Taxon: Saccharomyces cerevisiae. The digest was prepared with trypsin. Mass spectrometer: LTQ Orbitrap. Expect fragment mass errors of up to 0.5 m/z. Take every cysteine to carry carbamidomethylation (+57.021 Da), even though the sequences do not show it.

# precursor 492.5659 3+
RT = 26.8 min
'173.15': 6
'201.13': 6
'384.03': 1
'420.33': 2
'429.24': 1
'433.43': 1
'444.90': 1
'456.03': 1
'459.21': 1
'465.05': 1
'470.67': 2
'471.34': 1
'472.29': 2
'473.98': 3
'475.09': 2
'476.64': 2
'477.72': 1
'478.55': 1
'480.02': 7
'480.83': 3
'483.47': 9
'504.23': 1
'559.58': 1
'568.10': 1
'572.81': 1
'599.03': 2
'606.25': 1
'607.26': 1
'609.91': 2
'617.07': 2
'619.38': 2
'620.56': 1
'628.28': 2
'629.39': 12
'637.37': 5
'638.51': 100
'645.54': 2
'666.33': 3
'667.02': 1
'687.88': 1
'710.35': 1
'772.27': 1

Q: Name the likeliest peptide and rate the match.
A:
1. TVGTHDVM(+15.99)DGSVNK (0.99)

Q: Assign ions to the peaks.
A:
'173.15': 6 a2
'201.13': 6 b2
'384.03': 1 n/a
'420.33': 2 n/a
'429.24': 1 n/a
'433.43': 1 n/a
'444.90': 1 n/a
'456.03': 1 n/a
'459.21': 1 n/a
'465.05': 1 n/a
'470.67': 2 n/a
'471.34': 1 n/a
'472.29': 2 n/a
'473.98': 3 n/a
'475.09': 2 n/a
'476.64': 2 n/a
'477.72': 1 n/a
'478.55': 1 n/a
'480.02': 7 n/a
'480.83': 3 n/a
'483.47': 9 n/a
'504.23': 1 n/a
'559.58': 1 n/a
'568.10': 1 n/a
'572.81': 1 n/a
'599.03': 2 n/a
'606.25': 1 n/a
'607.26': 1 n/a
'609.91': 2 n/a
'617.07': 2 n/a
'619.38': 2 n/a
'620.56': 1 n/a
'628.28': 2 n/a
'629.39': 12 y12-18^2
'637.37': 5 n/a
'638.51': 100 y12^2
'645.54': 2 n/a
'666.33': 3 n/a
'667.02': 1 n/a
'687.88': 1 n/a
'710.35': 1 n/a
'772.27': 1 n/a

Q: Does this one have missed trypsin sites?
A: No, none.

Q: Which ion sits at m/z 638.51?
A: The peak at m/z 638.51 belongs to y12^2, i.e. the last 12 residues (GTHDVMDGSVNK), charge 2+.

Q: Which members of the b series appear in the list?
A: b2.